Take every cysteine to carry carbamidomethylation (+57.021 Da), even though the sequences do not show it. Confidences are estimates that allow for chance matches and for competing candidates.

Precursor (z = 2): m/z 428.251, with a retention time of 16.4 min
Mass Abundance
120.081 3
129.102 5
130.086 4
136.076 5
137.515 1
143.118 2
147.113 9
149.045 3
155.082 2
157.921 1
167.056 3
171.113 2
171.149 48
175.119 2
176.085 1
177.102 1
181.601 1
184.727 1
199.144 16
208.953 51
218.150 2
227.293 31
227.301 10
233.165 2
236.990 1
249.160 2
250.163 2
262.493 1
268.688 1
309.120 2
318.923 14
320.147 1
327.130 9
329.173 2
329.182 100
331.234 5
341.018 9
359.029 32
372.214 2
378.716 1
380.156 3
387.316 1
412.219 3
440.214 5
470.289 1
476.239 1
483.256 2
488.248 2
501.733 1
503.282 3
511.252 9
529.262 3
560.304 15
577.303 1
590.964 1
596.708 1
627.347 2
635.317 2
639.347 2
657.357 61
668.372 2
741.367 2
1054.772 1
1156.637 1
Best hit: VVPGGDLAK - 0.99
PTMs: none | Molecular formula: C38H66N10O12 | Theoretical neutral mass: 854.4862 Da | Explained intensity: 57% | Cleavages seen: 7 of 8 | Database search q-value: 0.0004 | Neutral mass: 854.487 Da | Termini: one end was not made by the enzyme | Order not shown by the fragments: G5-D6
Peak identities:
129.102	y1-H2O
130.086	y1-NH3
147.113	y1
155.082	int(PG)
171.149	a2
199.144	b2
218.150	y2
327.130	int(PGGD)
329.182	y7^2+
331.234	y3
378.716	y8^2+
440.214	int(PGGDL)
503.282	y5
511.252	int(PGGDLA)
560.304	y6
639.347	y7-H2O
657.357	y7

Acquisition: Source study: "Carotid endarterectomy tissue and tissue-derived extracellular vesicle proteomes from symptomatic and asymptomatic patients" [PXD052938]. Sample source (organism): Homo sapiens. The proteins were cleaved with trypsin. The instrument was Orbitrap Exploris 480, and the fragmentation method was HCD.